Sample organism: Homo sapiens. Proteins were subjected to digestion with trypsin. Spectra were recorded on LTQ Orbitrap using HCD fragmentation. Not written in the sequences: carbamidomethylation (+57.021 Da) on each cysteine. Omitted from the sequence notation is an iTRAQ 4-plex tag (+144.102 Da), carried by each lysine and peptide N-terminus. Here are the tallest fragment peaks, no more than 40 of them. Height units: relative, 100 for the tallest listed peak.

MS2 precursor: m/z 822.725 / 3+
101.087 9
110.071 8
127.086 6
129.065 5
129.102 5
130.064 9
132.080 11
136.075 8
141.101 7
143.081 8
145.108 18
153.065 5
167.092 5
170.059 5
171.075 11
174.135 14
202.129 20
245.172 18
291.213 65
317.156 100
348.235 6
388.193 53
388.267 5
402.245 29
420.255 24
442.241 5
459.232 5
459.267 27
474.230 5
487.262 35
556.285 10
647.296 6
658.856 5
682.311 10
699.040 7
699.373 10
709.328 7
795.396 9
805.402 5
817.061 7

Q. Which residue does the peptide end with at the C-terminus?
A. Lysine [K].

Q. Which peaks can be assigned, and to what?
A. y1 = 291.213; y2 = 420.255; y4 = 709.328; y12^2+ = 795.396; b1 = 202.129; b2 = 317.156; b3 = 388.193; b4 = 487.262; b5 = 647.296; b11^2+ = 682.311; y2-H2O = 402.245; a1 = 174.135; a4 = 459.267; cleaved tag = 145.108

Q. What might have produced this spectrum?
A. GDAVCTESGWRPLPSCEEK, 99%

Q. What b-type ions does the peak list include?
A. b1, b2, b3, b4, b5 and b11.